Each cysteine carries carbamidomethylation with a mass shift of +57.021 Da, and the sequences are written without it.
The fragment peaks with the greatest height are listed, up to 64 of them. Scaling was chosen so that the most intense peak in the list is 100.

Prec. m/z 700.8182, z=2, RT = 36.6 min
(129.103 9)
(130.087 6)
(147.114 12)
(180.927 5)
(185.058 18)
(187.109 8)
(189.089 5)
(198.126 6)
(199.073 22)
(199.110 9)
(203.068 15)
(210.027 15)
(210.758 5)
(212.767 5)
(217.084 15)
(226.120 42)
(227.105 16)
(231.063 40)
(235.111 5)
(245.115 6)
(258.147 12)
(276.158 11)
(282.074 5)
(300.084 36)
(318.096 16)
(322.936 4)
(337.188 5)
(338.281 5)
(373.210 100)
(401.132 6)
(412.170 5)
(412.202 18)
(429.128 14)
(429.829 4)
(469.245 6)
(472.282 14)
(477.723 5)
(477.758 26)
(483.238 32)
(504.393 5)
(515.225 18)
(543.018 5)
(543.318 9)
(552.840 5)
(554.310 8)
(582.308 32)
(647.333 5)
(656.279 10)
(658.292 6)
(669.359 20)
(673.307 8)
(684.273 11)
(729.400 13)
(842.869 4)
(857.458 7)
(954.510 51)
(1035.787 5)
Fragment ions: 147.114: y1 | 276.158: y2 | 373.210: y3 | 472.282: y4 | 543.318: y5 | 729.400: y6 | 857.458: y7 | 954.510: y8 | 477.758: y8++ | 231.063: b2 | 318.096: b3 | 129.103: y1-H2O | 130.087: y1-NH3 | 258.147: y2-H2O | 469.245: y8-NH3++ | 300.084: b3-H2O | 429.128: b4-H2O | 203.068: a2 | 189.089: internal SE-CO | 198.126: internal PQ-CO | 199.073: internal SE-H2O | 199.110: internal EP-CO | 217.084: internal SE | 226.120: internal PQ | 227.105: internal EP | 412.202: internal PQW | 483.238: internal PQWA | 582.308: internal PQWAV
Interpretation: DDSEPQWAVPEK
Confidence: 0.99
Modifications: none; Elemental formula: C61H89N15O23; Calculated monoisotopic mass: 1399.6256 Da; Intensity explained: 73%; Bonds covered: 10 of 11; Protein match: Kinesin-like protein KIF20B isoform X1 (LOC113499871, A0A7E5W7P1); Residues: 964-975; Residues whose order the peaks leave open: none

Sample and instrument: The biological material was derived from Trichoplusia ni. Sample conditions: strain: High Five cells; material: purified recombinant human UBR4/KCMF1/CALM1 complex with copurified insect proteins; extract: HisTrap affinity and size-exclusion purification. The protease used was trypsin. The fragmentation method was HCD, and the measurements were made on Orbitrap Exploris 480.